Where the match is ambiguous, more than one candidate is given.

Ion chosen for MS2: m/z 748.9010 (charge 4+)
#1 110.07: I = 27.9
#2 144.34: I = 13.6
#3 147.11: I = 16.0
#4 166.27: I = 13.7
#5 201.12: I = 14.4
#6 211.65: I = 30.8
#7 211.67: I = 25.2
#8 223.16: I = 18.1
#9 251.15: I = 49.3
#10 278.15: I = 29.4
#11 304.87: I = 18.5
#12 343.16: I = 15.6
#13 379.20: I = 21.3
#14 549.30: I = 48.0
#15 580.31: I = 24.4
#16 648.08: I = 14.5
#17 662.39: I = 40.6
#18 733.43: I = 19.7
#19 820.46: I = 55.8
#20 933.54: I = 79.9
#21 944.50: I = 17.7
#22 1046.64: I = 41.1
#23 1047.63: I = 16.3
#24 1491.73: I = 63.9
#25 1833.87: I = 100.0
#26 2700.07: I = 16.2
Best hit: HLLTDVHQPYGTEINDILLSALGLTMK (0.99)
PTMs: none
Formula: C134H218N34O41S
Monoisotopic mass: 2991.5739 Da
Cleavages seen: 14 of 26
Protein's organism: Bacillus subtilis
Precursor neutral mass: 2991.575 Da
Residues whose order the peaks leave open: H1-L2, L3-D5, V6-Q8, P9-E13, I14-D16, G23-L24
Identified fragments: b16 (1833.87), y9 (933.54), b13 (1491.73), y8 (820.46), b2 (251.15), y5 (549.30), y10 (1046.64), y6 (662.39), y2 (278.15), immonium H (110.07), b5 (580.31), y3 (379.20), y7 (733.43), a2 (223.16), b8 (944.50), y1 (147.11), int IND (343.16), int LS (201.12)

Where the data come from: Sample origin: Bacillus subtilis subsp. subtilis str. 168. The digest was prepared with trypsin. The data come from Q Exactive.